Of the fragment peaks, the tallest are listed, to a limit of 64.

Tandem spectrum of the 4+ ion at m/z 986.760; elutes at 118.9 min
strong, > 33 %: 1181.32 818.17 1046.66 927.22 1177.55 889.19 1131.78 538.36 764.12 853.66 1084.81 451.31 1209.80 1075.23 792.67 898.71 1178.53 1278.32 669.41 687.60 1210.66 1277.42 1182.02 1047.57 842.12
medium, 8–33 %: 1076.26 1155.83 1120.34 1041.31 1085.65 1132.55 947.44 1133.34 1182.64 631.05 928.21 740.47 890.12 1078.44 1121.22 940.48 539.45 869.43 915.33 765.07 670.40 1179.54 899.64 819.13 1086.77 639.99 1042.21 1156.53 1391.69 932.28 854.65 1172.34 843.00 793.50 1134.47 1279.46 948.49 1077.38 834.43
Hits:
* [+304.2071]-EAVDDIMVTLNEAASEVGLVGGMVDAIAEAMSK[+304.2071], 0.99
Theoretical neutral mass: 3943.0125 Da | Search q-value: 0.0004 | Protein: Talin-2 (TLN2, Q9Y4G6) | Organism: Homo sapiens | Precursor neutral mass: 3943.011 Da | Order taken from the database: E1-D5, N11-E12, E16-V17, G22-I27
Fragment assignments:
mz,ion
451.31,y1
538.36,y2
539.45,y2 isotope
639.99,b9++
669.41,y3
670.40,y3 isotope
740.47,y4
764.12,y12++
834.43,b5
842.12,y14++
869.43,y5
898.71,y15++
927.22,y16++
940.48,y6
947.44,b6
948.49,b6 isotope
1041.31,y18++
1046.66,b17++
1075.23,b18++
1078.44,b7
1084.81,y19++
1120.34,y20++
1131.78,b19++
1155.83,y21++
1172.34,b20-H2O++
1177.55,b8
1178.53,b8 isotope
1181.32,b20++
1209.80,b21++
1277.42,y23++
1391.69,b10

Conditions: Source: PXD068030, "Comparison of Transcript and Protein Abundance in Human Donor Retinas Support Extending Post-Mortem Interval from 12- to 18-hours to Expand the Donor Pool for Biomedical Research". The sample was obtained from Homo sapiens. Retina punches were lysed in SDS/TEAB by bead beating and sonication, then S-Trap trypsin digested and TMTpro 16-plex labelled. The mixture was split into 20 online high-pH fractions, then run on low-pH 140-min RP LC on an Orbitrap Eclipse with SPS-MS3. Digestion of the proteins employed trypsin. Precursors were fragmented using CID; instrument: Orbitrap Eclipse. MS2 resolution: low (0.5 m/z tolerance).